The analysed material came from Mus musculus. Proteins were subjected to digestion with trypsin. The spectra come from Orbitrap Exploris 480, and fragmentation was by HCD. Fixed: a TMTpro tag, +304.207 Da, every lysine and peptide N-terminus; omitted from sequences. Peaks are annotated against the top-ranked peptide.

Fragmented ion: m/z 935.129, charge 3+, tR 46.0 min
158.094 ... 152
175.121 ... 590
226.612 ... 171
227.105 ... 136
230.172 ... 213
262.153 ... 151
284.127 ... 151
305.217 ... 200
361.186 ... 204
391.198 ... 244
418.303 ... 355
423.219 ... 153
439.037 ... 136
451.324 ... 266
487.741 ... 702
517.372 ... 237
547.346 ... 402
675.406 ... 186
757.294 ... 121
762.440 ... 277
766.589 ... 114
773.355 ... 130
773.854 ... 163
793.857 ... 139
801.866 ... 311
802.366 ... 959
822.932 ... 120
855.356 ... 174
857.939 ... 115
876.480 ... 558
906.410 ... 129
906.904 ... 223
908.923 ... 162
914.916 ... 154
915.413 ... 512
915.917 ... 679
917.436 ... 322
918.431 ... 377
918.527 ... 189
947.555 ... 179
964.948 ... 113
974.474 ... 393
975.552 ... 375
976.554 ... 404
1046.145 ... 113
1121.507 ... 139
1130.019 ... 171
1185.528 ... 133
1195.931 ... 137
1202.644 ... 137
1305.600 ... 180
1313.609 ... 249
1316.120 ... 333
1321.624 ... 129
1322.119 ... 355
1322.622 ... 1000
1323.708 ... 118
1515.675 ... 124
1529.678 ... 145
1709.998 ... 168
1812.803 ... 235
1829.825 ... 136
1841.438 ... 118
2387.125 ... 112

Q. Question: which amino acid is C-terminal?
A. R, arginine.

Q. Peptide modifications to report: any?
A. No, nothing to report.

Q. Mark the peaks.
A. {"y1": 175.121, "y3": 361.186, "y8^2": 423.219, "y9": 974.474, "y9^2": 487.741, "y16^2": 773.355, "y17^2": 801.866, "y19^2": 914.916, "b1": 418.303, "b2": 547.346, "b3": 675.406, "b4": 762.440, "b5": 876.480, "b6": 975.552, "y1-17": 158.094, "a6": 947.555, "PEG internal": 284.127, "intact tag": 305.217, "y16^2+i": 773.854, "b6+i": 976.554}

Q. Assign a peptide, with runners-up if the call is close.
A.
- LEQSNVPEGPGSGTGDESSGPRGER - 99%